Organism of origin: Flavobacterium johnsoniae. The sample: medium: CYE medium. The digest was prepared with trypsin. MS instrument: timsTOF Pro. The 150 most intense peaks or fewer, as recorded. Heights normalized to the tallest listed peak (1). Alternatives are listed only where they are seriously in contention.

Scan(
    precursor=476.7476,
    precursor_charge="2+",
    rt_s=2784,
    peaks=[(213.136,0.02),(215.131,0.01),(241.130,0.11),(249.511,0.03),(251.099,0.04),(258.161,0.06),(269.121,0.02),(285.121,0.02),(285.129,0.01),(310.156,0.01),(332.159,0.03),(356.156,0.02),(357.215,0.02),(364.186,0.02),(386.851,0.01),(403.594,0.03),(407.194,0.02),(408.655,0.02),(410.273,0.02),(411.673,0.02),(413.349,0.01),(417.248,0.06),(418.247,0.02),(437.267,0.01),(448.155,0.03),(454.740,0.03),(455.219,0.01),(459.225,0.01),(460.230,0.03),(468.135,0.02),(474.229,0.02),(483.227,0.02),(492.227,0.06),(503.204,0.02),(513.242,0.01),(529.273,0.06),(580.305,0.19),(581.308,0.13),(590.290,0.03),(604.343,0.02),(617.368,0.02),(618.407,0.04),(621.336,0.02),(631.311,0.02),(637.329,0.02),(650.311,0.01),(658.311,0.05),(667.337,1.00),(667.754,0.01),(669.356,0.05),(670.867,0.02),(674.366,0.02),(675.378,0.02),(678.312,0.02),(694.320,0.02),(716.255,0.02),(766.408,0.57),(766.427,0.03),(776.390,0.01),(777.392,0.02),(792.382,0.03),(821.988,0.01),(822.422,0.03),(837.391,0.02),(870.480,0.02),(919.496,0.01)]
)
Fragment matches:
417.248,y3
580.305,y4
667.337,y5
766.408,y6
650.311,y5-NH3
258.161,a2
364.186,SYL internal
581.308,y4+i
Putative IDs:
  WVSYLER - 99%
Precursor error: -0.8 ppm; Intensity explained: 59%; Backbone bonds with an ion: 4 of 6; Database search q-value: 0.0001; Order not shown by the fragments: L5-R7